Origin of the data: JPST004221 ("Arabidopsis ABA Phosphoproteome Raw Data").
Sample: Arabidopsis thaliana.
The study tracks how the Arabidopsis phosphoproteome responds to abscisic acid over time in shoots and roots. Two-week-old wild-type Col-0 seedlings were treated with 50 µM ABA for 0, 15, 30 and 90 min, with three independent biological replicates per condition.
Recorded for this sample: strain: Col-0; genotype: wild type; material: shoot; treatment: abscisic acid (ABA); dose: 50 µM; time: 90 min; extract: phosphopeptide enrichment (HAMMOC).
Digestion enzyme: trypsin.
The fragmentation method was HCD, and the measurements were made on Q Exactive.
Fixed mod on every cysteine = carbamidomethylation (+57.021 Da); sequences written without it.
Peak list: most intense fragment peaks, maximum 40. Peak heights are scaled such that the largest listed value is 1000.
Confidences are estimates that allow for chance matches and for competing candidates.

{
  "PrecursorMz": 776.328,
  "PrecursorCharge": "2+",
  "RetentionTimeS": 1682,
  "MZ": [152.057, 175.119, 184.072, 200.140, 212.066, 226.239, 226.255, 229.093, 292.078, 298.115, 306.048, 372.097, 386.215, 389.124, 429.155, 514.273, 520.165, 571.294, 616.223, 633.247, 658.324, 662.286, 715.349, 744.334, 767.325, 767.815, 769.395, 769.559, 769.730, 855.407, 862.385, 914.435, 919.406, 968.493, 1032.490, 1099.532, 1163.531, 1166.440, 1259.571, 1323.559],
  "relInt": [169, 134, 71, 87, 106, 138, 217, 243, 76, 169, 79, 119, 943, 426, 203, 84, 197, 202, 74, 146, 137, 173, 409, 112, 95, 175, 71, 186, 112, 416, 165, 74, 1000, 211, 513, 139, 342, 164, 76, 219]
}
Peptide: NNCMLGM[+15.9949]GSGQPNR
How sure: 0.99
Modifications: oxidation on M7 | Formula: C58H98N22O22S3 | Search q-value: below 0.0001
Peak identities: y9 at 919.406, y3 at 386.215, y10 at 1032.490, b3 at 389.124, y9-CH4SO at 855.407, y7 at 715.349, y11 at 1163.531, b2 at 229.093, y12 at 1323.559, y10-CH4SO at 968.493, y5 at 571.294, b4 at 520.165, prec-NH3^2 at 767.815, y12^2 at 662.286, y8 at 862.385, b11 at 1166.440, b5 at 633.247, y11-CH4SO at 1099.532, y6 at 658.324, y1 at 175.119, b3-NH3 at 372.097, b2-NH3 at 212.066, prec-H2O^2 at 767.325, y4 at 514.273, y12-CH4SO at 1259.571, internal CM at 292.078, b5-NH3 at 616.223